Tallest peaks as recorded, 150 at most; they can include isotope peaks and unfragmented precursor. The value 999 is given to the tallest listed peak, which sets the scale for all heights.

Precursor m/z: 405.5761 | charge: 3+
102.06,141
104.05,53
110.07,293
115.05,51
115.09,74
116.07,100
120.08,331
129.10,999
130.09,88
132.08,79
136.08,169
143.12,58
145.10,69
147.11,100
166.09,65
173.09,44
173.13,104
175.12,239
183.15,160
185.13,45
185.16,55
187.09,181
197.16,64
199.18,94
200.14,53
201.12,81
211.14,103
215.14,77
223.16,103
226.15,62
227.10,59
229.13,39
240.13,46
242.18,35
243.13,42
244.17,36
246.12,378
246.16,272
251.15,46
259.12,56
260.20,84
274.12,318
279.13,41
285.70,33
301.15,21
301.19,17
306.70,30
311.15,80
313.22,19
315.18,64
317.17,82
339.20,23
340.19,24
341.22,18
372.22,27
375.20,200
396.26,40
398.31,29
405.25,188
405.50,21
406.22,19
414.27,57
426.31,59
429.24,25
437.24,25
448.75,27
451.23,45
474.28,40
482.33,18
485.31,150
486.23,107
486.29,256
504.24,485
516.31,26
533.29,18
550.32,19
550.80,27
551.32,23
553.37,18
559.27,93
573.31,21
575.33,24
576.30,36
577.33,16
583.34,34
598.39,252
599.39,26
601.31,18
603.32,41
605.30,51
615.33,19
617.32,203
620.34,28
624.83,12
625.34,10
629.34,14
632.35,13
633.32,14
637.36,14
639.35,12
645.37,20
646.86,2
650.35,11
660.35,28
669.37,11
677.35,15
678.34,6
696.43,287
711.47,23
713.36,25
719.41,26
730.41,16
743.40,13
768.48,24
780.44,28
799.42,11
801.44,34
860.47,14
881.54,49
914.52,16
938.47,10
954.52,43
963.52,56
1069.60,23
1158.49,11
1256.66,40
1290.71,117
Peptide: TAKIALLEEAR
How sure: 0.99
Next best: n/a
Theoretical neutral mass: 1213.7030 Da; Precursor error: +2.8 ppm; Bond coverage: 9 of 10; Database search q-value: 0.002; Organism: Mus musculus
Fragment matches:
m/z 175.12: y1
m/z 246.16: y2
m/z 375.20: y3
m/z 504.24: y4
m/z 617.32: y5
m/z 730.41: y6
m/z 801.44: y7
m/z 914.52: y8
m/z 173.09: b2
m/z 301.19: b3
m/z 414.27: b4
m/z 485.31: b5
m/z 598.39: b6
m/z 711.47: b7
m/z 229.13: y2-NH3
m/z 486.23: y4-H2O
m/z 396.26: b4-H2O
m/z 145.10: a2
m/z 313.22: int AKI
m/z 426.31: int KIAL
m/z 102.06: imm E

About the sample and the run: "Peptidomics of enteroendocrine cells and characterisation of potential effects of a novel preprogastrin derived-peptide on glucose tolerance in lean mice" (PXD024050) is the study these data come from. The sample under study is from Mus musculus. FACS-sorted cells or tissue homogenised in 6 M guanidine HCl, 80% acetonitrile precipitation, HLB µElution SPE, reduction and alkylation; nano-flow LC-MS/MS on Q Exactive Plus, data-dependent acquisition, PEAKS identification. The peptides were measured without protease digestion.